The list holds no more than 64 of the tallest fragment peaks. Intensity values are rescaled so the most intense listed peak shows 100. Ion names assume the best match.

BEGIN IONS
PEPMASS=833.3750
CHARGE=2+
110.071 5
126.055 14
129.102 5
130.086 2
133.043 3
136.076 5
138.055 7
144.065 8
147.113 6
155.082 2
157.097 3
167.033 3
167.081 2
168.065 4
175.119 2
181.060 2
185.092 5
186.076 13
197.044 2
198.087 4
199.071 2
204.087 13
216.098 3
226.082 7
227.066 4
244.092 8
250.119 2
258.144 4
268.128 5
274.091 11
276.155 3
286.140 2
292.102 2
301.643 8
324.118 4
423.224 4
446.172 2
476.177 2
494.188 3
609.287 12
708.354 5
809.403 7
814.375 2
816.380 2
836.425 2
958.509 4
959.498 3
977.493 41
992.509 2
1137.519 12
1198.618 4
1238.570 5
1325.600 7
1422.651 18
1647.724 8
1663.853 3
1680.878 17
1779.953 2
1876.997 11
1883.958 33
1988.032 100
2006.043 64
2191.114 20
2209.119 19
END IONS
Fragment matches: 129.102: y1-H2O, 130.086: y1-NH3, 133.043: immonium C(cam), 147.113: y1, 216.098: a2, 226.082: b2-H2O, 227.066: b2-NH3, 244.092: b2, 258.144: y2-H2O, 268.128: int(PST-H2O), 276.155: y2, 286.140: int(PST), 324.118: b3-NH3, 423.224: y3, 446.172: int(PSTC[Carbamidomethyl]), 609.287: y5, 708.354: y6, 809.403: y7, 977.493: y9, 1137.519: y10, 1238.570: y11, 1325.600: y12, 1422.651: y13
Candidate peptides:
- QDPSTC[Carbamidomethyl]PATVGEFEK	0.99
Mods: carbamidomethylation on C6 | Chemical formula: C70H108N18O27S | Theoretical neutral mass: 1664.7352 Da | Bond coverage: 11 of 14 | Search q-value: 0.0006 | Source protein: SPARC (sparc.S, Q7ZXF8) | Location: 93-107 | Organism: Xenopus laevis | Neutral mass: 1664.735 Da | Cleavage: one end was not made by the enzyme | Order not fixed by the main ion series: Q1-D2, P7-A8, G11-E12

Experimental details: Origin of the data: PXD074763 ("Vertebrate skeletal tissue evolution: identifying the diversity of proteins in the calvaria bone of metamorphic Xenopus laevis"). The sample analysed here came from Xenopus laevis. The study characterises the protein composition of calvaria (frontoparietal) bone from metamorphic Xenopus laevis tadpoles, to compare variation between sister proteins produced by gene duplication. Bone matrix proteins were extracted sequentially with guanidine (E1) and then EDTA (E2) and analysed by shotgun proteomics. Sample details: material: calvaria bone (frontoparietal); time: stage NF60 (metamorphic tadpole). The digesting enzyme was trypsin. Spectra from Q Exactive HF-X. Fragment peaks have been charge-reduced to 1+ wherever their charge could be determined.